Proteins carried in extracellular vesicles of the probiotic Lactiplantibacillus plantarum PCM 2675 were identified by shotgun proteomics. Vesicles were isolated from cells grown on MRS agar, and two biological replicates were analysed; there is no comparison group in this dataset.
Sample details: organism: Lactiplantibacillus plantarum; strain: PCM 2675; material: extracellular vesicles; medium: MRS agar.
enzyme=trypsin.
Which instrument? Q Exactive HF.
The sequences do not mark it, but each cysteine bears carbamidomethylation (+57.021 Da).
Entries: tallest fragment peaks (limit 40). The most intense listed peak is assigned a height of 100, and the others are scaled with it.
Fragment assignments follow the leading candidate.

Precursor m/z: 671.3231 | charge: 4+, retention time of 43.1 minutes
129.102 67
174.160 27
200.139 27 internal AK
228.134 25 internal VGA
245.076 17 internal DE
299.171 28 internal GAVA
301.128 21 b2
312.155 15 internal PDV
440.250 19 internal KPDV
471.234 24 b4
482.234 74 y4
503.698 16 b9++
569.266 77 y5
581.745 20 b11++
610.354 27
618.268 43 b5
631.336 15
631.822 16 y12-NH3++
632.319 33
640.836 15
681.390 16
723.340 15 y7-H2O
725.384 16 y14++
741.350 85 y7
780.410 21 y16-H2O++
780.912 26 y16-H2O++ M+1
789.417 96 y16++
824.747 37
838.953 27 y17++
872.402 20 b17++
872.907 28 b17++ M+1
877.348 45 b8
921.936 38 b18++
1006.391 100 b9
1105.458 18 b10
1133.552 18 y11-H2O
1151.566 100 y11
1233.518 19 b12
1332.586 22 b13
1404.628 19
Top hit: HYVAM[Oxidation]SGDEVGAVAKPDVVATSGSYR
Confidence in the match: 99%
Runners-up: n/a
Chemical formula: C115H180N32O40S | Monoisotopic mass: 2681.2755 Da | Backbone bonds with an ion: 15 of 25